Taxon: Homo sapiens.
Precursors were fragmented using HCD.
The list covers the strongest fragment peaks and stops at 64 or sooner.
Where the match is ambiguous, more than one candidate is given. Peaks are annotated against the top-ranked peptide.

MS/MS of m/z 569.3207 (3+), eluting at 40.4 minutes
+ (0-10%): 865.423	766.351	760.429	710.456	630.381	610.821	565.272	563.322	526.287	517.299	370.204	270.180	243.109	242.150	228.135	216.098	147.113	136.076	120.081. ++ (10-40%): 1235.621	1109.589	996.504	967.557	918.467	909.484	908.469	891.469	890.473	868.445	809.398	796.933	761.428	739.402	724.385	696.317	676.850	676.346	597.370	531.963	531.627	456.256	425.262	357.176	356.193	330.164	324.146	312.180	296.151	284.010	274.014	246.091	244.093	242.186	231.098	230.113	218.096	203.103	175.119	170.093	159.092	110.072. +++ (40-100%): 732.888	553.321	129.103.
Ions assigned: 553.321 [y4], 732.888 [y11^2], 739.402 [y5], 868.445 [y6], 425.262 [y3], 175.119 [y1], 996.504 [y7], 159.092 [immonium W], 312.180 [y2], 356.193 [internal LNQ], 796.933 [y12^2], 676.850 [y10^2 iso1], 531.963 [y12^3 iso1], 676.346 [y10^2], 242.186 [b2], 531.627 [y12^3], 724.385 [y11-NH3^2], 1109.589 [y8], 967.557 [b8], 110.072 [immonium H], 597.370 [b5], 370.204 [y5^2], 710.456 [b6], 563.322 [precursor-H2O^3], 610.821 [y9-NH3^2]
Likeliest peptide: LKLNQLQEWQLHR (confidence 99%)
Mods: none
Elemental formula: C77H124N24O20
Mass error: -1.2 ppm
Share of listed intensity explained: 46%
Protein match: Leucine-rich repeat-containing protein 39 (LRRC39, Q96DD0)
Organism: Homo sapiens
Precursor neutral mass: 1704.940 Da
Stretches of unproven order: N4-Q5